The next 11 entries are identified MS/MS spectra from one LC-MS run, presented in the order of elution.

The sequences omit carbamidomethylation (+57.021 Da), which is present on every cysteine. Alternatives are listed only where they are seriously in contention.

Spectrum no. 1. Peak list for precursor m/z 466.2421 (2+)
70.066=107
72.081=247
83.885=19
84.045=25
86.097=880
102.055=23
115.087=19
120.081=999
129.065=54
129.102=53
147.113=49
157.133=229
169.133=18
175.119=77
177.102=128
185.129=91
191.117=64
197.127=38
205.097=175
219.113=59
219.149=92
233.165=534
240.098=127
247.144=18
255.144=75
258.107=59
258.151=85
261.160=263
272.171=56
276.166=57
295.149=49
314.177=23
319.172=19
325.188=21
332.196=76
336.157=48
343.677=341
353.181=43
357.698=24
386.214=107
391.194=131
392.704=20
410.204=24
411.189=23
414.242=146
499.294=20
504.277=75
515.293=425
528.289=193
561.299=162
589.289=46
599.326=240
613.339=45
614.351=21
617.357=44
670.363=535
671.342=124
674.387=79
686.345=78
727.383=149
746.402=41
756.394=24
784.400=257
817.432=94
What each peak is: 175.119 y1, 272.171 y2, 386.214 y4, 499.294 y5, 613.339 y7, 670.363 y8, 727.383 y9, 784.400 y10, 392.704 y10++, 205.097 b2, 255.144 y2-NH3, 177.102 a2, 325.188 int(LGGP), 70.066 Imm-P, 86.097 Imm-L/I, 120.081 Imm-F
Proposed sequence: FGGGGGLGGPR 0.99
Mods: none | Chemical formula: C40H62N14O12 | Explained intensity: 43% | Precursor neutral mass: 930.470 Da
Further peaks fit a co-eluting peptide: IFAAGAQPR (2+), giving 261.160 b2, 332.196 b3, 528.289 y5, 599.326 y6, 817.432 y8

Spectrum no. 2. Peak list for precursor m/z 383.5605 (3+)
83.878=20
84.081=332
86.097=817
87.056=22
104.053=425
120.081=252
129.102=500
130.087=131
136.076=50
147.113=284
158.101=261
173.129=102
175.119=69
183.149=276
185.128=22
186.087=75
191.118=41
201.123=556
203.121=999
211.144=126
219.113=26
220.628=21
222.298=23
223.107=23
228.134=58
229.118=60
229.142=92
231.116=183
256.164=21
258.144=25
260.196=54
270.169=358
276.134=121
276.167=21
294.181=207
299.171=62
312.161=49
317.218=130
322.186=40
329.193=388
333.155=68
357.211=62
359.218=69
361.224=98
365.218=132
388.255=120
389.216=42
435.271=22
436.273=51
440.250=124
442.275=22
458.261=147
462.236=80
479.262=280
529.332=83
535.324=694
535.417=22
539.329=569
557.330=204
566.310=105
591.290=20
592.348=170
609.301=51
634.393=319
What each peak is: 147.113 y1, 294.181 y2, 365.218 y3, 479.262 y4, 592.348 y5, 357.211 b3, 458.261 b4, 557.330 b5, 129.102 y1-H2O, 130.087 y1-NH3, 462.236 y4-NH3, 440.250 b4-H2O, 220.628 b4-H2O++, 529.332 a5, 299.171 int(INA), 333.155 int(NAF), 84.081 Imm-K-NH3, 86.097 Imm-L/I, 87.056 Imm-N, 120.081 Imm-F
Proposed sequence: KLDTVINAFK 0.99
Mods: none | Chemical formula: C53H89N13O15 | Explained intensity: 37% | Precursor neutral mass: 1147.660 Da

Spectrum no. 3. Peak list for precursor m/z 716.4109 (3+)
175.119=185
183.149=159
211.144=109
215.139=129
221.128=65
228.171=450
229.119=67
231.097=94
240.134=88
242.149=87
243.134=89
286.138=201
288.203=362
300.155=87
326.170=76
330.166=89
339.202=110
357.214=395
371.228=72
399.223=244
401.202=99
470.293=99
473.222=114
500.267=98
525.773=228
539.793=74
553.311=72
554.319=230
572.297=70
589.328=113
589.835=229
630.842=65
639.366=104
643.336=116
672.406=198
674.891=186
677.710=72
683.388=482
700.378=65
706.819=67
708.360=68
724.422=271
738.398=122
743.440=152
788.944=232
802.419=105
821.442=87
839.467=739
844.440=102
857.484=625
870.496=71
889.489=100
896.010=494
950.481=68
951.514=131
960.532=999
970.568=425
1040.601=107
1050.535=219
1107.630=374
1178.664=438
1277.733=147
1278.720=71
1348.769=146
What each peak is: 175.119 y1, 288.203 y2, 672.406 y6, 743.440 y7, 857.484 y8, 970.568 y9, 1107.630 y10, 554.319 y10++, 1178.664 y11, 589.835 y11++, 1277.733 y12, 639.366 y12++, 1348.769 y13, 674.891 y13++, 724.422 y14++, 788.944 y15++, 839.467 y16++, 896.010 y17++, 960.532 y18++, 683.388 y19+++, 228.171 b2, 357.214 b3, 470.293 b4, 870.496 b8, 1040.601 b10, 589.328 b11++, 211.144 b2-NH3, 339.202 b3-H2O, 215.139 int(IT), 229.119 int(EV), 231.097 int(TE), 242.149 int(AVA), 243.134 int(EI), 300.155 int(EVA), 330.166 int(TEV), 371.228 int(KEI), 399.223 int(EVAV), 401.202 int(TEVA), 473.222 int(EITE)
Proposed sequence: VKEITEVAVAHINAGVVELR 0.99
Mods: none | Chemical formula: C95H163N27O29 | Explained intensity: 79% | Precursor neutral mass: 2146.211 Da

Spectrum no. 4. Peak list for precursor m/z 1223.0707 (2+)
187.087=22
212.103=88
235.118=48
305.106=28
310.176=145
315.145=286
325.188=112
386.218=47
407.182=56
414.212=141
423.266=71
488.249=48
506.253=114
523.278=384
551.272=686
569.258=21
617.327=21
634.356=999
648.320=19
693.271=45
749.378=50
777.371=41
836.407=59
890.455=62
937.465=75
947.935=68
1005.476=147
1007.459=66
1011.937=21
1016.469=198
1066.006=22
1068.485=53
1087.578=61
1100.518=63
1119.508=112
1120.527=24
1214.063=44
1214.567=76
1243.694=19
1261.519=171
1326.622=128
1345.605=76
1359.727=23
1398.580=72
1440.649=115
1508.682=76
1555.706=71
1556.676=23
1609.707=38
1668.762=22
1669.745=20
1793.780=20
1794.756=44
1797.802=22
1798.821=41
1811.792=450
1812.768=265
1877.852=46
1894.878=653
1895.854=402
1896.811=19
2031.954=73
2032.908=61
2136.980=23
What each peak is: 310.176 y2, 423.266 y3, 634.356 y5, 749.378 y6, 836.407 y7, 937.465 y8, 1100.518 y9, 1326.622 y11, 1440.649 y12, 1555.706 y13, 1668.762 y14, 1797.802 y15, 1894.878 y16, 947.935 y16++, 2031.954 y17, 1016.469 y17++, 1066.006 y18++, 315.145 b3, 414.212 b4, 551.272 b5, 648.320 b6, 777.371 b7, 890.455 b8, 1005.476 b9, 1119.508 b10, 1345.605 b12, 1508.682 b13, 1609.707 b14, 1811.792 b16, 1011.937 b18++, 1068.485 b19++, 617.327 y5-NH3, 1877.852 y16-NH3, 1007.459 y17-H2O++, 1793.780 b16-H2O, 1794.756 b16-NH3, 386.218 a4, 523.278 a5, 1214.063 precursor-H2O++, 1214.567 precursor-NH3++, 212.103 int(NP), 235.118 int(HP), 325.188 int(PNL), 488.249 int(PNLY), 569.258 int(PEIDN), 693.271 int(PEYTSD)
Proposed sequence: GAWVHPEIDNPEYTSDPNLYK 0.99
Mods: none | Chemical formula: C111H157N27O36 | Explained intensity: 81% | Precursor neutral mass: 2444.127 Da

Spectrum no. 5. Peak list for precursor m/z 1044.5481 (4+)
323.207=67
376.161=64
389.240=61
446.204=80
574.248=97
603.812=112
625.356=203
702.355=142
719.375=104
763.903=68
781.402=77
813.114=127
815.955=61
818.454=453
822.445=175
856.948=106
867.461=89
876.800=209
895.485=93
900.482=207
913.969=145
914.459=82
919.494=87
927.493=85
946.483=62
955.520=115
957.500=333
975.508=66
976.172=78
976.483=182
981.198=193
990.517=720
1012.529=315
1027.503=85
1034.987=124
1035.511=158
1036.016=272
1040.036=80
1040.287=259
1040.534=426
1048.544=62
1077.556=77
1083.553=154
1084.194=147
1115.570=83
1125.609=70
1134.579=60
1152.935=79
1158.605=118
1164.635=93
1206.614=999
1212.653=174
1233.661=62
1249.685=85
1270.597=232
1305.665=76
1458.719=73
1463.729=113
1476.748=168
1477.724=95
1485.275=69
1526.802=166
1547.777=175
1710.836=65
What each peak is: 389.240 y3, 719.375 y6, 946.483 y8, 1206.614 y10, 603.812 y10++, 1305.665 y11, 1476.748 y13, 1547.777 y14, 1710.836 y15, 1463.729 y27++, 976.172 y27+++, 1083.553 y30+++, 1158.605 y32+++, 446.204 b4, 702.355 b6, 927.493 b8, 1249.685 b11, 625.356 b11++, 815.955 b15++, 955.520 b18++, 1164.635 b22++, 822.445 b23+++, 876.800 b24+++, 900.482 b25+++, 919.494 b26+++, 957.500 b27+++, 1485.275 b28++, 990.517 b28+++, 1152.935 b32+++, 1458.719 y13-H2O, 781.402 b7-H2O, 1040.036 precursor-H2O++++, 1040.287 precursor-NH3++++, 323.207 int(PKP), 1040.534 precursor-NH3++++ 13C
Proposed sequence: SPNFQKPKPPKPGQVAAHFTLGHYAGNVPYNISGWLEK 0.90
Mods: none | Chemical formula: C195H288N52O51 | Explained intensity: 60% | Precursor neutral mass: 4174.163 Da

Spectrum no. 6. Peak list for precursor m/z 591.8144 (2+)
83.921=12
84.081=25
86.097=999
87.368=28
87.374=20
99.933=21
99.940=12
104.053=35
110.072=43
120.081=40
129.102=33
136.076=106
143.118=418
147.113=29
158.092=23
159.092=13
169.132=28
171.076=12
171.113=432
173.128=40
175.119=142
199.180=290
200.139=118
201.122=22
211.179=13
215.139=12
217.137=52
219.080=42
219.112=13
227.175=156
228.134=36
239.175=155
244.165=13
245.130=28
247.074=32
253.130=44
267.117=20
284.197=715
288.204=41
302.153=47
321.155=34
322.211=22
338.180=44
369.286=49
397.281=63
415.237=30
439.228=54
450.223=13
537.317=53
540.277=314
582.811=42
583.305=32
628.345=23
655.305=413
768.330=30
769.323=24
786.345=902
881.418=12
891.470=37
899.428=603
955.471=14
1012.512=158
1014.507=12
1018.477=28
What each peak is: 175.119 y1, 338.180 y2, 439.228 y3, 540.277 y4, 655.305 y5, 786.345 y6, 899.428 y7, 1012.512 y8, 171.113 b2, 284.197 b3, 397.281 b4, 158.092 y1-NH3, 321.155 y2-NH3, 768.330 y6-H2O, 769.323 y6-NH3, 881.418 y7-H2O, 143.118 a2, 369.286 a4, 582.811 precursor-H2O++, 583.305 precursor-NH3++, 199.180 int(LL-CO), 217.137 int(LM-CO), 219.080 int(MD-CO), 227.175 int(LL), 245.130 int(LM), 247.074 int(MD), 86.097 Imm-L/I, 104.053 Imm-M, 136.076 Imm-Y
Proposed sequence: GLLLMDTTYR 0.99
Mods: none | Chemical formula: C52H87N13O16S | Explained intensity: 85% | Precursor neutral mass: 1181.614 Da

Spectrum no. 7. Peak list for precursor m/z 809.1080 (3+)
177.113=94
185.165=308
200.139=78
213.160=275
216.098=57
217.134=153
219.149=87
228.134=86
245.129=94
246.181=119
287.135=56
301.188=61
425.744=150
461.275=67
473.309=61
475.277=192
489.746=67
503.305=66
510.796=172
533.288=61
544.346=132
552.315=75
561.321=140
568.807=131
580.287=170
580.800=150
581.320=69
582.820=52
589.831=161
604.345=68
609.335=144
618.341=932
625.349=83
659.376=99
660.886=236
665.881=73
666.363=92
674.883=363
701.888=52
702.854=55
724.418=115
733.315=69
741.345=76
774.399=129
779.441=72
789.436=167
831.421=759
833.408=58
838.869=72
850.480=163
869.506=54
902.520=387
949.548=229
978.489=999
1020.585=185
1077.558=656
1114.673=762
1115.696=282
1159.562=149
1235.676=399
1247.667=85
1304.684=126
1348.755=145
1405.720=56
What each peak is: 246.181 y2, 473.309 y4, 544.346 y5, 659.376 y6, 774.399 y7, 831.421 y8, 978.489 y9, 489.746 y9++, 1077.558 y10, 1247.667 y12, 1304.684 y13, 200.139 b2, 301.188 b3, 666.363 b6, 779.441 b7, 850.480 b8, 425.744 b8++, 949.548 b9, 475.277 b9++, 1020.585 b10, 510.796 b10++, 561.321 b11++, 589.831 b12++, 1235.676 b13, 618.341 b13++, 1348.755 b14, 674.883 b14++, 724.418 b15++, 552.315 b11-H2O++, 581.320 b12-NH3++, 609.335 b13-H2O++, 665.881 b14-H2O++, 789.436 b16-NH3++, 185.165 int(IV-CO), 213.160 int(IV), 216.098 int(TGG), 228.134 int(NI), 287.135 int(ATGG)
Proposed sequence: KATLHDIAVATGGIVFGDDANIVK 0.99
Mods: none | Chemical formula: C108H177N29O34 | Explained intensity: 70% | Precursor neutral mass: 2424.302 Da

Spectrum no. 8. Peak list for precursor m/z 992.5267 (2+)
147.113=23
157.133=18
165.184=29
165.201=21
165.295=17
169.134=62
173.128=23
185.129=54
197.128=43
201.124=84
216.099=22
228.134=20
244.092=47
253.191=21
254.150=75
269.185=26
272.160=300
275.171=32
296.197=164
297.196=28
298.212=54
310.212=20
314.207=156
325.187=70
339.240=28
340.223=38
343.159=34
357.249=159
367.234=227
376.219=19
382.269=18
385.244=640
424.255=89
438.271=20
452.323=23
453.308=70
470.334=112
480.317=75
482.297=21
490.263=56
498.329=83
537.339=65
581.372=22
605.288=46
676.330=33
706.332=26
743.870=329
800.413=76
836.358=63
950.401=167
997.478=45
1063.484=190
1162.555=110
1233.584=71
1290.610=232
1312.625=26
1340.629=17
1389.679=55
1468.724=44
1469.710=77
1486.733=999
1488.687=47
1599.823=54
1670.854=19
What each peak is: 147.113 y1, 275.171 y3, 376.219 y4, 490.263 y5, 605.288 y6, 676.330 y7, 836.358 y8, 950.401 y9, 1063.484 y10, 1162.555 y11, 1233.584 y12, 1290.610 y13, 1389.679 y14, 1486.733 y15, 743.870 y15++, 1599.823 y16, 800.413 y16++, 1670.854 y17, 201.124 b2, 314.207 b3, 385.244 b4, 498.329 b5, 1468.724 y15-H2O, 1469.710 y15-NH3, 296.197 b3-H2O, 367.234 b4-H2O, 480.317 b5-H2O, 173.128 a2, 357.249 a4, 470.334 a5, 157.133 int(LA-CO), 169.134 int(PV-CO), 185.129 int(LA), 197.128 int(PV), 216.099 int(NT), 228.134 int(IN), 254.150 int(PVG), 272.160 int(SLA), 298.212 int(LAL), 310.212 int(LPV), 325.187 int(PVGA), 424.255 int(PVGAV), 537.339 int(PVGAVI)
Proposed sequence: ISLALPVGAVINCADNTGAK 0.99
Mods: only the fixed ones | Chemical formula: C85H146N24O28S | Explained intensity: 89% | Precursor neutral mass: 1983.039 Da

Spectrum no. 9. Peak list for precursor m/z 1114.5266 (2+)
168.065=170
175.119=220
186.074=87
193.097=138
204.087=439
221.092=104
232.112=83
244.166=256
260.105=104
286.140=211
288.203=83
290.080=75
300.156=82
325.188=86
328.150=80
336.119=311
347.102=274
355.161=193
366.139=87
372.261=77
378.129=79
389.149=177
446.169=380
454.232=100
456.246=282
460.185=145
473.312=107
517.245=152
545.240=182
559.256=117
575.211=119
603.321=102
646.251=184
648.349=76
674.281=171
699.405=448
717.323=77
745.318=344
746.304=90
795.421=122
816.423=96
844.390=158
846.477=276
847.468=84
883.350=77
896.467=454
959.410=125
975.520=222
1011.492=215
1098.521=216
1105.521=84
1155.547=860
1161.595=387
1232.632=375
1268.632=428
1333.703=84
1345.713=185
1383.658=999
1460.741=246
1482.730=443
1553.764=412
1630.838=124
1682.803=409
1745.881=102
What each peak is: 244.166 y2, 372.261 y3, 473.312 y4, 699.405 y6, 846.477 y7, 975.520 y8, 1161.595 y9, 1232.632 y10, 1345.713 y11, 1460.741 y12, 1630.838 y14, 1745.881 y15, 221.092 b2, 336.119 b3, 883.350 b8, 193.097 a2, 1105.521 precursor-H2O++, 300.156 int(DLA), 328.150 int(PET), 378.129 int(DFD), 456.246 int(PETK)
Proposed sequence: GYDFDGLDLAWEFPETKPK 0.99
Mods: none | Chemical formula: C105H146N22O32 | Explained intensity: 30% | Precursor neutral mass: 2227.039 Da
Further peaks fit a co-eluting peptide: VGECVEAVDLGSDTFCSLIR (2+), giving 175.119 y1, 286.140 b3, 288.203 y2, 446.169 b4, 545.240 b5, 648.349 y5, 674.281 b6, 745.318 b7, 795.421 y6, 844.390 b8, 896.467 y7, 959.410 b9, 1011.492 y8, 1098.521 y9, 1155.547 y10, 1268.632 y11, 1383.658 y12, 1482.730 y13, 1553.764 y14, 1682.803 y15

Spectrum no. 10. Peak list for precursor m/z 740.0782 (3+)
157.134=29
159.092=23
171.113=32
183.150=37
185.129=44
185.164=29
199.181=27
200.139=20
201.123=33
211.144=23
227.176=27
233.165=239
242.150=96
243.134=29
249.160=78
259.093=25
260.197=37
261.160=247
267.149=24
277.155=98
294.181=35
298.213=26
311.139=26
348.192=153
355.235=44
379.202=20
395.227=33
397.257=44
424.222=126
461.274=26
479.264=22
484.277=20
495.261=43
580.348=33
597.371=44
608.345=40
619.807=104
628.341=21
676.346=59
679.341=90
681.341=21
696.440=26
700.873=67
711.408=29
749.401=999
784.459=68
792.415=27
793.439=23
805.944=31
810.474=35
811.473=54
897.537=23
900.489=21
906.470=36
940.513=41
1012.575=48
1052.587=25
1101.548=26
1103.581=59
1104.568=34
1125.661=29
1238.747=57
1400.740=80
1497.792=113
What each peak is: 260.197 y2, 397.257 y3, 597.371 y5, 696.440 y6, 811.473 y7, 940.513 y8, 1103.581 y9, 1400.740 y12, 700.873 y12++, 1497.792 y13, 749.401 y13++, 805.944 y14++, 261.160 b2, 424.222 b3, 608.345 b5, 580.348 y5-NH3, 233.165 a2, 157.134 int(LA-CO), 183.150 int(LP-CO), 185.129 int(LA), 201.123 int(SI), 211.144 int(LP), 249.160 int(YL-CO), 277.155 int(YL), 298.213 int(LAL), 311.139 int(FY), 348.192 int(YLA), 395.227 int(LPPS), 461.274 int(YLAL), 495.261 int(FYLA)
Proposed sequence: LFYLALPPSIYEDVTVHIK 0.99
Mods: none | Chemical formula: C108H164N22O28 | Explained intensity: 70% | Precursor neutral mass: 2217.213 Da

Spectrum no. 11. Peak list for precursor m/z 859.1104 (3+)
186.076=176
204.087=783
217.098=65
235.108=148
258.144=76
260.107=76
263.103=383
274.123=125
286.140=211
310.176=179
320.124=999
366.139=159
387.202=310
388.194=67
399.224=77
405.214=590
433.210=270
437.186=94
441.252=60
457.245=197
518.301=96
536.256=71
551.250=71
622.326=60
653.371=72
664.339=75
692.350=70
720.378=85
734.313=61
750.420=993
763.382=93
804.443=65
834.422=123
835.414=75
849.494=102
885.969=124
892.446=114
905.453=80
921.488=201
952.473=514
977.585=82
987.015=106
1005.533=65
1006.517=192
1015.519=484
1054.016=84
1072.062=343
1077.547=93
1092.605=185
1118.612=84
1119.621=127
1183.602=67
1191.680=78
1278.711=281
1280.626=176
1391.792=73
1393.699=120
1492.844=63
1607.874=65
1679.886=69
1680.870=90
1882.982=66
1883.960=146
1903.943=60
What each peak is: 310.176 y2, 457.245 y3, 653.371 y5, 750.420 y6, 849.494 y7, 977.585 y8, 1092.605 y9, 1191.680 y10, 1278.711 y11, 1391.792 y12, 1492.844 y13, 1607.874 y14, 804.443 y14++, 885.969 y15++, 921.488 y16++, 987.015 y17++, 1015.519 y18++, 1072.062 y19++, 263.103 b2, 320.124 b3, 433.210 b4, 1006.517 y18-H2O++, 235.108 a2, 405.214 a4, 260.107 int(GMA), 286.140 int(DGI), 399.224 int(DGIL), 441.252 int(PPVF)
Proposed sequence: FDGILGMAYDTISVDKVPPVFYK 0.99
Mods: none | Chemical formula: C122H183N25O34S | Explained intensity: 59% | Precursor neutral mass: 2574.309 Da

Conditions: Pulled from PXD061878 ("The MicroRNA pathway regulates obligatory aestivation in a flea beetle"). The sample was obtained from Psylliodes chrysocephalus. Conditions of this sample: material: whole body, adult females (pool of 4). Digestion: trypsin. For these measurements the instrument was Q Exactive and fragmentation was done by HCD.